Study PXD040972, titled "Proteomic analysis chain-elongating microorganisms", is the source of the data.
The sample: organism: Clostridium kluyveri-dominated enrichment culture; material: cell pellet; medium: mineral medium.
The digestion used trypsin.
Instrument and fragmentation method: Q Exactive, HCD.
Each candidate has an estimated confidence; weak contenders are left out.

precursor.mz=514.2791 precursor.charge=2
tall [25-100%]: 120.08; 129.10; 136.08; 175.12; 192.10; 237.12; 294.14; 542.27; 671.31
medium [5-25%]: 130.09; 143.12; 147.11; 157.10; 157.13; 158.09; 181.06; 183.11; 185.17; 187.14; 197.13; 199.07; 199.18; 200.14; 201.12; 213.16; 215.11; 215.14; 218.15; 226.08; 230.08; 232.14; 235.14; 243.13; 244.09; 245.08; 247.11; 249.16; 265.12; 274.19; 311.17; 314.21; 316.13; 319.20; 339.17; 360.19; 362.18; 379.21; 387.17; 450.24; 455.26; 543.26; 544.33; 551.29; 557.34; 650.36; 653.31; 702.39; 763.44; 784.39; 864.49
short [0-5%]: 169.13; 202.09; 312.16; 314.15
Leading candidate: YTLVTMTAK
How sure: very strong
PTMs: none
Chemical formula: C46H78N10O14S
Calculated monoisotopic mass: 1026.5420 Da
Precursor error: +1.6 ppm
Bond coverage: 8 of 8
Observed mass: 1026.544 Da
Order taken from the database: none
Peaks accounted for: y1-H2O (129.10); y1-NH3 (130.09); imm. Y (136.08); y1 (147.11); y2-H2O (200.14); y2-NH3 (201.12); y2 (218.15); a2 (237.12); b2-H2O (247.11); b2 (265.12); internal TLV (314.21); y3 (319.20); b3-H2O (360.19); y4 (450.24); y5 (551.29); y6 (650.36); y7 (763.44); y8 (864.49)